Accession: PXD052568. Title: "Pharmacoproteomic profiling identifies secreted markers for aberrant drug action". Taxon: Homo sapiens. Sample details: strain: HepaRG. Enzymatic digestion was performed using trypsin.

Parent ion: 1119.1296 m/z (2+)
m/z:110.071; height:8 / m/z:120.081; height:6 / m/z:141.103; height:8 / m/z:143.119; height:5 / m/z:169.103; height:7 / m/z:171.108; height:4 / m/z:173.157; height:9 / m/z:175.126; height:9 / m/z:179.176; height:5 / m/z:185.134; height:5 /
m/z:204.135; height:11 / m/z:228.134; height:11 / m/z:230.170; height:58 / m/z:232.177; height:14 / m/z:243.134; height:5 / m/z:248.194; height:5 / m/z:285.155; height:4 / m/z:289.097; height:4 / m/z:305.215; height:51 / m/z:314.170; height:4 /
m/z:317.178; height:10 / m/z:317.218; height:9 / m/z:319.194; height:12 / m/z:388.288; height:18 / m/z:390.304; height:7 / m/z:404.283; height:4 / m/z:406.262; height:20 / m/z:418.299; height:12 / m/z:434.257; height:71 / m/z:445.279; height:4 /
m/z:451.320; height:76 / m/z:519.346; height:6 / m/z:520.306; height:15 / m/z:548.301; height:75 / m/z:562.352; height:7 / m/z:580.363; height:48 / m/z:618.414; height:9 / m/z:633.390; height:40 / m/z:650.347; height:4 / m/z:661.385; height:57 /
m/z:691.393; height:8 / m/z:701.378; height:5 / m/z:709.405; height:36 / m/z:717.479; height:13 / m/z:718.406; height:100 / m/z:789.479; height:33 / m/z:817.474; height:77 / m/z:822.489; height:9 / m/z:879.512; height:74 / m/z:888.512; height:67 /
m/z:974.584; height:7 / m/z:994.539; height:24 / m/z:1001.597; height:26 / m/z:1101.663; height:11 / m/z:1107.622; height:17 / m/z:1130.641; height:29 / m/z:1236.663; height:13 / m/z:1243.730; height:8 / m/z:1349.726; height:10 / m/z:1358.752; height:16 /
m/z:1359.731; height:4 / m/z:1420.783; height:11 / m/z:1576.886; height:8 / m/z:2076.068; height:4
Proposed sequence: [TMTpro]-ENLGVALEIDGLEEK[TMTpro]
Certainty: almost certain, 99%
PTMs: a TMTpro tag on the N-terminus and a TMTpro tag on K15
Error: -0.1 ppm
Matched intensity: 78%
Cleavages seen: 14 of 14
Taxon: Homo sapiens
Observed mass: 2236.245 Da
Annotated peaks: 451.320: y(1), 580.363: y(2), 709.405: y(3), 822.489: y(4), 879.512: y(5), 994.539: y(6), 1107.622: y(7), 1236.663: y(8), 1420.783: y(10), 1576.886: y(12), 434.257: b(1), 548.301: b(2), 661.385: b(3), 718.406: b(4), 817.474: b(5), 888.512: b(6), 1001.597: b(7), 1130.641: b(8), 1243.730: b(9), 1358.752: b(10), 562.352: y(2)-H2O, 691.393: y(3)-H2O, 701.378: b(4)-NH3, 406.262: a(1), 520.306: a(2), 633.390: a(3), 789.479: a(5), 228.134: NL internal, 243.134: LE internal, 285.155: NLG internal, 314.170: ALE internal, 305.215: intact tag